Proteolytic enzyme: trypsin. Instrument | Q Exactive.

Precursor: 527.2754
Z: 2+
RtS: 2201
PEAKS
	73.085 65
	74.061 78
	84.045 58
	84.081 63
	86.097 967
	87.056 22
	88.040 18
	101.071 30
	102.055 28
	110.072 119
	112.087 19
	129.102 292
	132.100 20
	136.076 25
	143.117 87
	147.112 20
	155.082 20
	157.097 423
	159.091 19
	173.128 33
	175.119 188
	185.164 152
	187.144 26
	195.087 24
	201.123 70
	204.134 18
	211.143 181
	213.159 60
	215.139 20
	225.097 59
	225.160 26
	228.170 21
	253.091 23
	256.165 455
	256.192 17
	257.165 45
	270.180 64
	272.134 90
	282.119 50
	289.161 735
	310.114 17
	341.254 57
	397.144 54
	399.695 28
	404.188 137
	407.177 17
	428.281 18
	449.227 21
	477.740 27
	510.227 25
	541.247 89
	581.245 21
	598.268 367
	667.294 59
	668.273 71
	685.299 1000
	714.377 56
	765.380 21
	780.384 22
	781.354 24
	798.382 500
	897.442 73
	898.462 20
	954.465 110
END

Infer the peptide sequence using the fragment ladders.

Precursor m/z = 527.2754, charge = 2+, neutral mass = 1052.536 Da.

Beginning at water plus a proton (19.018), read the y ions from the C-terminus:
y1 175.119: +156.101 = R
y2 289.161: +114.042 = N
y3 404.188: +115.027 = D
y4 541.247: +137.059 = H
y5 598.268: +57.021 = G
y6 685.299: +87.031 = S
y7 798.382: +113.083 = L/I
y ion 954.465: +156.083 = a gap (could be R, or G + V, in either order)
MH+ minus the last y ion: 99.08 = V

b ladder, read from the N-terminal end, beginning with a proton (1.007):
b ion 157.097: +156.090 = a gap (could be R, or G + V, in either order)
b ion 256.165: +99.068 = V
b ion 765.380: +509.215 = a gap of unknown composition
MH+ - H2O - last b ion: 270.15 = a gap (could be N + R, in either order)

Joining the ladders at b 157.097 and y 954.465: 57.01 = G

Peptide match VGVLSGHDNR; calc. mass 1052.536 Da. These steps cannot tell L from I.

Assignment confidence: 0.99
Peak assignments:
685.299  y6
86.097  imm L/I
289.161  y2
798.382  y7
256.165  b3
157.097  b2
598.268  y5
129.102  a2
175.119  y1
185.164  int(VL-CO)
404.188  y3
110.072  imm H
954.465  y9
272.134  y2-NH3
541.247  y4
668.273  y6-NH3
201.123  int(LS)
270.180  int(GVL)
213.159  int(VL)
667.294  y6-H2O
225.097  int(HD-CO)
397.144  int(SGHD)
282.119  int(SGH)
173.128  int(LS-CO)
399.695  y7^2+
477.740  y9^2+
781.354  y7-NH3
195.087  int(GH)
253.091  int(HD)
87.056  imm N
581.245  y5-NH3
765.380  b8
228.170  a3
449.227  y8^2+
112.087  imm R-NH3
88.040  imm D
310.114  int(GHD)